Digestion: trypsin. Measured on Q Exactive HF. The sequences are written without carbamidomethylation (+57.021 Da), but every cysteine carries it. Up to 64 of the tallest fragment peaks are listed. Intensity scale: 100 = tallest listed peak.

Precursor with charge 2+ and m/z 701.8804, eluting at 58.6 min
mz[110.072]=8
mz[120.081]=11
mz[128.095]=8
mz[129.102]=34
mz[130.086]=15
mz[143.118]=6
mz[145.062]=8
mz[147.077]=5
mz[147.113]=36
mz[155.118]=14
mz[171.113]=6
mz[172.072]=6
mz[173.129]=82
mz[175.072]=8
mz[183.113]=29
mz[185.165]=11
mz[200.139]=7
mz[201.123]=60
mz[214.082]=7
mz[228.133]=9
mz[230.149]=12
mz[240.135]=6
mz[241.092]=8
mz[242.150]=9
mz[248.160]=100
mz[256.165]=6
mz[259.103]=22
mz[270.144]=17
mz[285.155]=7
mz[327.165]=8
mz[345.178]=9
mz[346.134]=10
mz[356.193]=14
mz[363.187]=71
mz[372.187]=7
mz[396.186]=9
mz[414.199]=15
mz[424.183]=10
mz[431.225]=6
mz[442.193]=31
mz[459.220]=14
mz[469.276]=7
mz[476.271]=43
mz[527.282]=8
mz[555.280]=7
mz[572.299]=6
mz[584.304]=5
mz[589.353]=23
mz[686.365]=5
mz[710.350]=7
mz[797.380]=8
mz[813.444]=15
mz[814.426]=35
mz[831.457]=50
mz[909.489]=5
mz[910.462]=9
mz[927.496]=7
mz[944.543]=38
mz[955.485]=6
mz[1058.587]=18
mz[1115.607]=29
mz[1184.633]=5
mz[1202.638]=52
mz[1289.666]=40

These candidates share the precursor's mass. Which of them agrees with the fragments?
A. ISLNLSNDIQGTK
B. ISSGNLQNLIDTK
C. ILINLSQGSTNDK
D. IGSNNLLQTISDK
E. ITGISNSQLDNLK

B

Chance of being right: 99%
Interpreted peaks: 147.113 (y1), 248.160 (y2), 363.187 (y3), 476.271 (y4), 589.353 (y5), 831.457 (y7), 944.543 (y8), 1058.587 (y9), 1115.607 (y10), 1202.638 (y11), 1289.666 (y12), 201.123 (b2), 345.178 (b4), 459.220 (b5), 572.299 (b6), 927.496 (b9), 129.102 (y1-H2O), 130.086 (y1-NH3), 230.149 (y2-H2O), 686.365 (y6-NH3), 813.444 (y7-H2O), 814.426 (y7-NH3), 1184.633 (y11-H2O), 183.113 (b2-H2O), 270.144 (b3-H2O), 327.165 (b4-H2O), 442.193 (b5-NH3), 555.280 (b6-NH3), 797.380 (b8-NH3), 910.462 (b9-NH3), 173.129 (a2), 431.225 (a5), 145.062 (int. SG), 147.077 (int. SS-CO), 172.072 (int. GN), 175.072 (int. SS), 200.139 (int. NL-CO), 228.133 (int. NL), 241.092 (int. SGN-H2O), 242.150 (int. LQ), 259.103 (int. SGN), 285.155 (int. GNL), 346.134 (int. SSGN), 356.193 (int. NLQ), 372.187 (int. SGNL), 469.276 (int. LQNL)